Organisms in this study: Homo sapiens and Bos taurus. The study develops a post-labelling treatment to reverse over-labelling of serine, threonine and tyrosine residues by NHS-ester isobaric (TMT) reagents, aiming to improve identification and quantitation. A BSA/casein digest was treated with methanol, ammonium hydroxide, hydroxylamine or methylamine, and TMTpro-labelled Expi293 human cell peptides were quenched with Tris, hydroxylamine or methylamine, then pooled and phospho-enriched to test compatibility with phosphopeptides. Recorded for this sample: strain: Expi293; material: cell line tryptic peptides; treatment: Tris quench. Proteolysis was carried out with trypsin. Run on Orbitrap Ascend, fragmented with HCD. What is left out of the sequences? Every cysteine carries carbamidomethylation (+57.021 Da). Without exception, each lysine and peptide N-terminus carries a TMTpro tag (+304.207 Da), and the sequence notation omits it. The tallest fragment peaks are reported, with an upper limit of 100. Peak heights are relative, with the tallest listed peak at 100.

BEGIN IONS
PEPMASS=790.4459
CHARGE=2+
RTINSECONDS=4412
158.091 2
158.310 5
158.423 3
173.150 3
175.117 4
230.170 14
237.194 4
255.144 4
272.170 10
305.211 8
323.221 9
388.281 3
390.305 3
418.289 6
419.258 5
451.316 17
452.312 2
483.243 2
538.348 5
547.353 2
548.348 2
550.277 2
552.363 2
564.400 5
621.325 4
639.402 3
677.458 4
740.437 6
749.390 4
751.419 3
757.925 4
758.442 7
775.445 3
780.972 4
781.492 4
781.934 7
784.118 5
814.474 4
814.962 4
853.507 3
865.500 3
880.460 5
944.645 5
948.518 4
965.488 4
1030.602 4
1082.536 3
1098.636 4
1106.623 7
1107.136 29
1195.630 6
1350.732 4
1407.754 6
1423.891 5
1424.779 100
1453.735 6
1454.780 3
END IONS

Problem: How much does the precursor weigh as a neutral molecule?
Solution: It comes to 1578.877 Da, via (m/z − 1.00728) × 2.

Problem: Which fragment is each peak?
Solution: 175.117 is y1 +R | 272.170 is y2 +P | 1030.602 is y9 | 419.258 is b1 +N | 621.325 is b3 +MA | 749.390 is b4 +Q | 1082.536 is b7 +FSV | 1195.630 is b8 +L | 158.091 is y1-NH3 | 255.144 is y2-NH3 | 814.474 is y7-NH3 | 965.488 is b6-H2O | 781.934 is p-NH3²⁺ | 305.211 is cleaved tag

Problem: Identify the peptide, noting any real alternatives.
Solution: NMAQFSVLLPR (99%)

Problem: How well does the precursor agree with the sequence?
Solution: The calculated m/z is 790.4511, so the error is -6.6 ppm.

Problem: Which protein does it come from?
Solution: S-methyl-5'-thioadenosine phosphorylase (MTAP, Q13126, Homo sapiens), residues 272 to 282.

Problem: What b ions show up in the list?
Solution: b1, b3, b4, b7 and b8.

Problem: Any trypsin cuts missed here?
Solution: Count: 0.